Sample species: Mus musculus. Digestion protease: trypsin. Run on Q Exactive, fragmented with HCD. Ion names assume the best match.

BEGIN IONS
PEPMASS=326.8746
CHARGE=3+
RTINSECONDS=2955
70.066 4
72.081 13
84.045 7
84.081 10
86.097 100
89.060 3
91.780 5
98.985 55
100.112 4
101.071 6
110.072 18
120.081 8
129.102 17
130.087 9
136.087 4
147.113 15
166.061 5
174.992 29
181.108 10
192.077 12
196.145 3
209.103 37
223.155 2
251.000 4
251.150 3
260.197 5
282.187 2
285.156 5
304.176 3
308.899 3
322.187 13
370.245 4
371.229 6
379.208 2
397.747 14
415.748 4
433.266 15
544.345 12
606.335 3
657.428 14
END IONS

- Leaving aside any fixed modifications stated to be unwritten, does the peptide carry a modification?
  No, none.

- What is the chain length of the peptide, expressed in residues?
  Length: 9 residues.

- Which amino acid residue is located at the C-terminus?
  K (lysine).

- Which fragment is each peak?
  - y1, 147.113
- y2, 260.197
- y5, 544.345
- y6, 657.428
- y7^2, 397.747
- y8^2, 433.266
- b3, 322.187
- y1-H2O, 129.102
- y1-NH3, 130.087
- y3-H2O, 370.245
- y3-NH3, 371.229
- b3-H2O, 304.176
- internal-AH-CO, 181.108
- internal-AH, 209.103
- internal-HL-CO, 223.155
- internal-HL, 251.150
- internal-GVQ, 285.156
- internal-AHLG, 379.208
- imm. V, 72.081
- imm. Q-NH3, 84.045
- imm. K-NH3, 84.081
- imm. L/I, 86.097
- imm. Q, 101.071
- imm. H, 110.072

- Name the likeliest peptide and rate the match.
  LAHLGVQIK
Assignment confidence: firm
Not ruled out: n/a

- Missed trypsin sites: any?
  None were missed.